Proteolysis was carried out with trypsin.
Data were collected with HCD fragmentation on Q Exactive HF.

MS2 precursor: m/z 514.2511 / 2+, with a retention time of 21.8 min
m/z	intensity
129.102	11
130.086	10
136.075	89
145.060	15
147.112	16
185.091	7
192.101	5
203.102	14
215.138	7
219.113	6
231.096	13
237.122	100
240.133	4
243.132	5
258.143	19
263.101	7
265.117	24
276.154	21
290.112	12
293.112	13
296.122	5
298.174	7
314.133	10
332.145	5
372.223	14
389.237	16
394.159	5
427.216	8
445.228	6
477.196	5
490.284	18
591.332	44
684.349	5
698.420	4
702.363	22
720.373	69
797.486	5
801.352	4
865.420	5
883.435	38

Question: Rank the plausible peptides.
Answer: [+43.0058]-TYETTLEK 90%

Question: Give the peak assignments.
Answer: 129.102 is y(1)-H2O, 130.086 is y(1)-NH3, 136.075 is Imm-Y, 145.060 is b(1), 147.112 is y(1), 185.091 is TT-H2O internal, 203.102 is TT internal, 215.138 is TL internal, 231.096 is ET internal, 243.132 is LE internal, 258.143 is y(2)-H2O, 265.117 is YE-CO internal, 276.154 is y(2), 290.112 is b(2)-H2O, 293.112 is YE internal, 314.133 is ETT-H2O internal, 332.145 is ETT internal, 389.237 is y(3), 394.159 is YET internal, 445.228 is ETTL internal, 490.284 is y(4), 591.332 is y(5), 702.363 is y(6)-H2O, 720.373 is y(6), 865.420 is y(7)-H2O, 883.435 is y(7)